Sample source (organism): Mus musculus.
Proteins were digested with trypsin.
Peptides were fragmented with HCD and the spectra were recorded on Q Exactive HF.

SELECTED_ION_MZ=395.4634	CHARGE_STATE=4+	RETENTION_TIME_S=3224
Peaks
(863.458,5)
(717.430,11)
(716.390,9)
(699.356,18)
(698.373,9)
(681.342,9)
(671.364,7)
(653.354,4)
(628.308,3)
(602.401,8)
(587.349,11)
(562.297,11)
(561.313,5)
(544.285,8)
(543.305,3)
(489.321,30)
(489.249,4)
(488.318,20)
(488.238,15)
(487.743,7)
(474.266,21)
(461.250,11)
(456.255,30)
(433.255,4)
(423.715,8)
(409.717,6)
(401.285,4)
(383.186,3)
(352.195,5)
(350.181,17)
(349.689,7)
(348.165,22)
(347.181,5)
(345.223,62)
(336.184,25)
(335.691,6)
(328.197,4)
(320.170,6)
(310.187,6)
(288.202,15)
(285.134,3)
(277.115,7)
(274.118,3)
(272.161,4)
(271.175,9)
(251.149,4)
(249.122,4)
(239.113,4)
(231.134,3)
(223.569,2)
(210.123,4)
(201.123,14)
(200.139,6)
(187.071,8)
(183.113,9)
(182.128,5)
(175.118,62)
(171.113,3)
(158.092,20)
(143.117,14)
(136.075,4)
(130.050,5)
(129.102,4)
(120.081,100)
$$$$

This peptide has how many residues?
13 amino acid residues.

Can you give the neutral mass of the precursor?
Take the m/z, subtract 1.00728, multiply what remains by 4, and you get 1577.824 Da.

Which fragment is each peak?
{"y1": 175.118, "y2": 288.202, "y3": 345.223, "y4": 474.266, "y5": 587.349, "b7": 863.458, "y1-17": 158.092, "y2-17": 271.175, "y3-17": 328.197, "y4-18": 456.255, "b2-18": 210.123, "b3-18": 347.181, "b3-17": 348.165, "b4-17": 461.250, "b5-18": 561.313, "b5-17": 562.297, "b6-18": 698.373, "b6-17": 699.356, "b6-18^2": 349.689, "b6-17^2": 350.181, "b7-17^2": 423.715, "b8-18^2": 487.743, "b8-17^2": 488.238, "b9-18^2": 544.285, "a2": 200.139, "internal-GL-28": 143.117, "internal-GL": 171.113, "internal-EG": 187.071, "internal-TH": 239.113, "internal-FE-28": 249.122, "internal-HL": 251.149, "internal-FE": 277.115, "internal-HF": 285.134, "internal-HLT": 352.195, "imm F": 120.081}

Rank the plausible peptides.
* QVHLTHFELEGLR (99%)

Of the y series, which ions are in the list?
y1, y2, y3, y4 and y5.

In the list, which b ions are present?
b7.